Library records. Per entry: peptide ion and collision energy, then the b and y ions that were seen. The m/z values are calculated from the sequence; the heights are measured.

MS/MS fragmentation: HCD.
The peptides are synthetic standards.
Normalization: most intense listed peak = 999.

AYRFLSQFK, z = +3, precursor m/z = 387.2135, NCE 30
147.113	430 (y1)
196.108	80 (b3^2)
235.108	50 (b2)
294.181	759 (y2)
391.209	509 (b3)
422.240	60 (y3)
463.266	430 (y7^2)
509.272	809 (y4)
538.277	310 (b4)
544.798	999 (y8^2)
622.356	90 (y5)
651.361	100 (b5)
738.393	20 (b6)
769.424	70 (y6)

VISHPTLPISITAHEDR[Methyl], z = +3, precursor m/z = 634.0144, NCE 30
189.135	270 (y1)
213.160	120 (b2)
285.635	240 (y4^2)
304.162	140 (y2)
321.154	130 (y5^2)
371.678	310 (y6^2)
423.248	200 (b8^2)
428.220	130 (y7^2)
433.204	230 (y3)
437.251	240 (b4)
471.736	110 (y8^2)
523.306	110 (b10^2)
528.278	160 (y9^2)
570.263	480 (y4)
576.804	579 (y10^2)
641.300	539 (y5)
683.870	50 (y12^2)
732.396	999 (y13^2)
742.348	889 (y6)
748.435	669 (b7)
844.442	70 (y15^2)
855.432	250 (y7)
856.454	50 (b16^2)
942.464	629 (y8)
958.572	170 (b9)
1045.604	180 (b10)
1055.548	110 (y9)
1152.601	659 (y10)

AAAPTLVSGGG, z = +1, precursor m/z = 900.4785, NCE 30
143.081	40 (b2)
190.082	50 (y3)
214.119	130 (b3)
277.114	230 (y4)
311.171	70 (b4)
376.183	160 (y5)
412.219	250 (b5)
489.267	180 (y6)
525.303	969 (b6)
624.372	599 (b7)
687.367	999 (y8)
711.404	130 (b8)
758.404	230 (y9)
768.425	70 (b9)
825.446	40 (b10)

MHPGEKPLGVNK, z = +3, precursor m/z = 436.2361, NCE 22
269.107	370 (b2)
314.195	50 (y6^2)
417.246	20 (y4)
471.274	10 (y9^2)
519.801	999 (y10^2)
588.330	30 (y11^2)
627.382	40 (y6)

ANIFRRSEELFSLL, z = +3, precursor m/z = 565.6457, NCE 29
132.102	400 (y1)
245.186	80 (y2)
487.762	10 (b8^2)
552.283	40 (b9^2)
608.825	110 (b10^2)
682.359	180 (b11^2)
725.875	929 (b12^2)
782.418	999 (b13^2)

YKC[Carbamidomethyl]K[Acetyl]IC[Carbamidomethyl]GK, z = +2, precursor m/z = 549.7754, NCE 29
147.113	60 (y1)
204.134	130 (y2)
292.166	230 (b2)
364.165	250 (y3)
404.196	40 (y6^2)
452.196	70 (b3)
468.244	440 (y7^2)
477.249	140 (y4)
622.302	40 (b4)
647.354	170 (y5)
735.386	70 (b5)
807.385	999 (y6)
895.416	50 (b6)
935.480	50 (y7)
952.438	20 (b7)

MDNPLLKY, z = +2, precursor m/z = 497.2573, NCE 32
182.081	440 (y1)
247.075	999 (b2)
310.176	999 (y2)
317.202	240 (y5^2)
361.118	350 (b3)
374.224	30 (y6^2)
423.260	460 (y3)
458.170	160 (b4)
536.344	130 (y4)
571.254	120 (b5)
633.397	979 (y5)
684.339	50 (b6)
747.440	360 (y6)
862.467	529 (y7)

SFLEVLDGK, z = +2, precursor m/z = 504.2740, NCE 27
147.113	10 (y1)
204.134	140 (y2)
235.108	719 (b2)
319.161	140 (y3)
348.192	120 (b3)
387.224	120 (y7^2)
432.245	170 (y4)
460.758	40 (y8^2)
477.234	60 (b4)
531.314	320 (y5)
576.303	20 (b5)
660.356	569 (y6)
689.387	10 (b6)
773.440	999 (y7)
920.509	20 (y8)

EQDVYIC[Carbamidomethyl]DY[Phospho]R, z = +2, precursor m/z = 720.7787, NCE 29
175.119	70 (y1)
258.108	70 (b2)
373.135	40 (b3)
418.149	220 (y2)
472.204	60 (b4)
533.176	60 (y3)
693.206	500 (y4)
806.290	619 (y5)
969.354	999 (y6)
1068.422	170 (y7)
1183.449	400 (y8)

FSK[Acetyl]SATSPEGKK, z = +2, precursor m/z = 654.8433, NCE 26
147.113	110 (y1)
235.108	90 (b2)
275.208	20 (y2)
332.229	140 (y3)
405.213	220 (b3)
461.272	10 (y4)
492.245	130 (b4)
537.793	899 (y10^2)
558.325	270 (y5)
563.282	50 (b5)
581.309	679 (y11^2)
645.357	280 (y6)
664.330	30 (b6)
746.404	420 (y7)
751.362	30 (b7)
817.441	440 (y8)
904.473	999 (y9)
977.457	30 (b9)
1074.579	180 (y10)
1161.611	60 (y11)
1162.574	50 (b11)

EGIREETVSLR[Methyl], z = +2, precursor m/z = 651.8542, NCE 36
187.071	100 (b2)
189.135	629 (y1)
295.187	20 (y5^2)
302.219	70 (y2)
389.251	110 (y3)
456.257	110 (b4)
488.319	40 (y4)
502.280	70 (y8^2)
585.299	30 (b5)
587.333	999 (y10^2)
589.367	260 (y5)
714.342	100 (b6)
718.409	240 (y6)
815.389	120 (b7)
847.452	370 (y7)
914.458	150 (b8)
1001.490	260 (b9)
1114.574	190 (b10)

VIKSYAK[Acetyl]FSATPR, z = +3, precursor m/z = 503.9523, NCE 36
175.119	80 (y1)
213.160	60 (b2)
272.172	160 (y2)
341.255	30 (b3)
373.219	140 (y3)
428.287	60 (b4)
444.257	330 (y4)
531.289	999 (y5)
591.350	50 (b5)
649.349	110 (y11^2)
662.387	110 (b6)
678.357	759 (y6)
832.493	70 (b7)
848.462	100 (y7)
919.500	80 (y8)
1082.563	70 (y9)
1169.595	150 (y10)

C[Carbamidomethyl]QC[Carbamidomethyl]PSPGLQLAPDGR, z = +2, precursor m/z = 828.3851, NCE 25
232.140	119 (y2)
289.096	404 (b2)
444.220	738 (y4)
449.127	714 (b3)
512.283	24 (y10^2)
515.257	262 (y5)
604.325	71 (y12^2)
628.341	119 (y6)
633.212	166 (b5)
684.340	404 (y13^2)
756.400	143 (y7)
900.370	95 (b8)
1023.558	476 (y10)
1028.429	48 (b9)
1110.590	71 (y11)
1141.513	143 (b10)
1207.643	999 (y12)
1212.550	380 (b11)
1367.674	238 (y13)